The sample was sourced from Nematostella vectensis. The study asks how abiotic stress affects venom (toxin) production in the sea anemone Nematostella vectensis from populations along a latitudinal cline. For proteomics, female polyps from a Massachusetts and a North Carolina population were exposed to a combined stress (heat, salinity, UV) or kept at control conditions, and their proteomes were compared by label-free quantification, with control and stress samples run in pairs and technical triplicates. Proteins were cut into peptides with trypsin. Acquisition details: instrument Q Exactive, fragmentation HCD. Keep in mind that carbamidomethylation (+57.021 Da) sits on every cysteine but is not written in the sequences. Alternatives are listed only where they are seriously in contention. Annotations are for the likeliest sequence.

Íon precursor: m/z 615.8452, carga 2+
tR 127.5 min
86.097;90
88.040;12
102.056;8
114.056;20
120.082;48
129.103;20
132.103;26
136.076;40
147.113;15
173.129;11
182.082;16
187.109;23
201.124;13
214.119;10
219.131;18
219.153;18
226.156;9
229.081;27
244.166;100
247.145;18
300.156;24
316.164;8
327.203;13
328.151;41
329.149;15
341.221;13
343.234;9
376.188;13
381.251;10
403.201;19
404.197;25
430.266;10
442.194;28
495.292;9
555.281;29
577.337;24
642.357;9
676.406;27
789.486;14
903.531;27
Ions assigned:
147.113 y1
244.166 y2
343.234 y3
430.266 y4
577.337 y5
676.406 y6
789.486 y7
903.531 y8
114.056 b1
229.081 b2
328.151 b3
442.194 b4
555.281 b5
129.103 y1-H2O
226.156 y2-H2O
300.156 a3
187.109 SV internal
214.119 VN internal
247.145 VF internal
327.203 VNL internal
329.149 DVN internal
86.097 imm. L/I
88.040 imm. D
120.082 imm. F
Proposed peptides:
1. (ac)-ADVNLVFSVPK: 99%
Chemical formula: C57H91N13O17 | Calculated monoisotopic mass: 1229.6656 Da | Precursor error: +8.3 ppm | Share of listed intensity explained: 72% | Backbone bonds with an ion: 10 of 10 | From protein: Uncharacterized protein (NEMVEDRAFT_v1g103525, A7S3X4) | Position in protein: 2-12 | Measured neutral mass: 1229.676 Da | Order not fixed by the main ion series: none